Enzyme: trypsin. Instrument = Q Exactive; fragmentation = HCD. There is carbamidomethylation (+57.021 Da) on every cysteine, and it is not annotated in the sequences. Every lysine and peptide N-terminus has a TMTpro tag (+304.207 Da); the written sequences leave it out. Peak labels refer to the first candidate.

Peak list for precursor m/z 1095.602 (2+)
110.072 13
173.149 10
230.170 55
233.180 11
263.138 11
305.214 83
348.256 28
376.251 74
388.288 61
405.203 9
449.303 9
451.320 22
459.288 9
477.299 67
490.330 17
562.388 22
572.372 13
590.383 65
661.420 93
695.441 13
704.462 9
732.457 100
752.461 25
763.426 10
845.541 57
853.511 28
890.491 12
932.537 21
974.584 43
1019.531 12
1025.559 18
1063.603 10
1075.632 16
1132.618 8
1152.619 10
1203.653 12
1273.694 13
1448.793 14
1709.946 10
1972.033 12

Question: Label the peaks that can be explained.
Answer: y2 +PF 263.138, y3 +K 695.441, y4 +G 752.461, y5 +T 853.511, b1 +A 376.251, b2 +T 477.299, b3 +L 590.383, b4 +A 661.420, b5 +A 732.457, b6 +L 845.541, b7 +E 974.584, b8 +T 1075.632, y8-CH4SO 1152.619, b2-H2O 459.288, b3-H2O 572.372, b10-CH4SO 1273.694, a1 348.256, a2 449.303, a3 562.388, a5 704.462, precursor-CH4SO++ 1063.603, GK internal 490.330, cleaved tag 305.214

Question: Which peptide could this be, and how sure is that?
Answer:
1. ATLAALETM[+15.9949]DTGKPF (99%)

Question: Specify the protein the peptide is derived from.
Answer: Retinaldehyde dehydrogenase 3 (ALDH1A3, P47895), residues 112 to 126.

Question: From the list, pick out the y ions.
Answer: y2, y3, y4 and y5.

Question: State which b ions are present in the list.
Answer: b1, b2, b3, b4, b5, b6, b7 and b8.